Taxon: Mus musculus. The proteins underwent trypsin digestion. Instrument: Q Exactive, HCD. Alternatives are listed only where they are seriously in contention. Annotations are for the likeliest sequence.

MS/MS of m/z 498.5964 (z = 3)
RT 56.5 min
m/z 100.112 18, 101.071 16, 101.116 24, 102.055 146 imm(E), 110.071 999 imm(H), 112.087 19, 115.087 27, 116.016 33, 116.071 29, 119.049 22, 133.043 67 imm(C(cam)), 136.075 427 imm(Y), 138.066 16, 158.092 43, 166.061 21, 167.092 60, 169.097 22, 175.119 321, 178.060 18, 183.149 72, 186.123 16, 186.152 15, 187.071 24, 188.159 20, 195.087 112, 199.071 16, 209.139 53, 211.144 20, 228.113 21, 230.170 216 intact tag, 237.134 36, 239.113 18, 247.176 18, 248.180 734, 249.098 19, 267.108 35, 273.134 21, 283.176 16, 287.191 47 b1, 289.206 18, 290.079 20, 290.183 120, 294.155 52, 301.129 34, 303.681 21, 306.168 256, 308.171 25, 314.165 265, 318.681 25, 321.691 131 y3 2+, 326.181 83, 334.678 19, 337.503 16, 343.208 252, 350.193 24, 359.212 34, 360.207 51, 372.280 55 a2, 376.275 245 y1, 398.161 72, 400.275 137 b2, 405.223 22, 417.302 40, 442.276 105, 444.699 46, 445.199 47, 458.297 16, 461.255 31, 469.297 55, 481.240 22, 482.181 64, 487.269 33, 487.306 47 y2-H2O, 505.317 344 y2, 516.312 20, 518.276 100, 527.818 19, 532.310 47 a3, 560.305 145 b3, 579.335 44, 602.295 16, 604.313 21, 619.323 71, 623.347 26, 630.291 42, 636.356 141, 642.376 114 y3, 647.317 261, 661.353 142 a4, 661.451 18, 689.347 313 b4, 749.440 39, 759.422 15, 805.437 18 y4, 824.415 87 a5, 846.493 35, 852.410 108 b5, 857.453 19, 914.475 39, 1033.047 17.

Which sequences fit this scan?
(+229.16)-GIC(+57.02)EYHEK(+229.16) - 99%

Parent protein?
Protein SGT1 homolog (Sugt1, Q9CX34), residues 86 to 93.

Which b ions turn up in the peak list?
b1, b2, b3, b4 and b5.

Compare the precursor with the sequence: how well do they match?
That is an error of -5.1 ppm, since the calculated m/z is 498.5989.